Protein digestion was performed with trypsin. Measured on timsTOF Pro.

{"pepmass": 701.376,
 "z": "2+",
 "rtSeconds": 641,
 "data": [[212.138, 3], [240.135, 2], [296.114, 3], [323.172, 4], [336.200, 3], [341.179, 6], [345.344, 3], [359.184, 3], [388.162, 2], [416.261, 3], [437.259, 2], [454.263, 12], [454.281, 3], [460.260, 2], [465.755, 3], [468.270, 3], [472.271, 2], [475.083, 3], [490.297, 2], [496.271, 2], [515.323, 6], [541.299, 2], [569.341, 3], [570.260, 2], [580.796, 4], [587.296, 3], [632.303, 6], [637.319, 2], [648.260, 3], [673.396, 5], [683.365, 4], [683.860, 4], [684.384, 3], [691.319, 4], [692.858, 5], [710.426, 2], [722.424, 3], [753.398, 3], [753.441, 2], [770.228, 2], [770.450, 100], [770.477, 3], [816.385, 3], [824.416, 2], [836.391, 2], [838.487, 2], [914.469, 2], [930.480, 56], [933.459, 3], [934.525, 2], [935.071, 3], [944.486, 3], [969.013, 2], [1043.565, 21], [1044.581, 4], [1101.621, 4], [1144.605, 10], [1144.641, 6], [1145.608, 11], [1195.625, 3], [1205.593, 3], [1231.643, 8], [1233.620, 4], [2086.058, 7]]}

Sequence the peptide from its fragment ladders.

For the precursor at m/z 701.376 in charge state 2+, the neutral mass is 1400.737 Da.

y ions in order from the C-terminus, measured from water plus a proton (19.018):
y(n) 416.261: +397.243 = a gap, left open
y(n) 515.323: +99.062 = V
y(n) 673.396: +158.073 = possibly A + S, or G + T (order not shown)
y(n) 770.450: +97.054 = P
y(n) 930.480: +160.030 = C(+57.02)
y(n) 1043.565: +113.085 = L/I
y(n) 1144.605: +101.040 = T
y(n) 1231.643: +87.038 = S
MH+ - last y ion: 170.10 = L/I with the terminal +57.02

b series, read from the N-terminus, starting from a proton (1.007):
b(n) 472.271: +471.264 = a gap, left open
b(n) 632.303: +160.032 = C(+57.02)
b(n) 816.385: +184.082 = possibly P + S (order not shown)

Across the two ladders, b 816.385 to the complement of y 673.396: 87.03 = S
Across the two ladders, b 816.385 to the complement of y 515.323: 71.04 = A

Combined: [Carbamidomethyl]-LSTLC[Carbamidomethyl]PSAV<gap 397.243>. These steps give only the mass of each gap. Leu and Ile weigh the same, so both are written L.

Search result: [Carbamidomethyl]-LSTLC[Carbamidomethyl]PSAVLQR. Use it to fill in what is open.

- LQR: calculated 397.244, observed 397.243
The whole peptide comes to 1400.745 Da, against 1400.737 measured.

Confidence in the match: 0.90
Interpreted peaks:
* 770.450 = y7
* 930.480 = y8
* 1043.565 = y9
* 454.263 = b4-18
* 1145.608 = y10 isotope
* 1144.605 = y10
* 1231.643 = y11
* 341.179 = b3-18
* 515.323 = y4
* 632.303 = b5
* 673.396 = y6
* 692.858 = precursor-17(2+)
* 569.341 = y5-17
* 816.385 = b7
* 416.261 = y3
* 240.135 = b2-18
* 472.271 = b4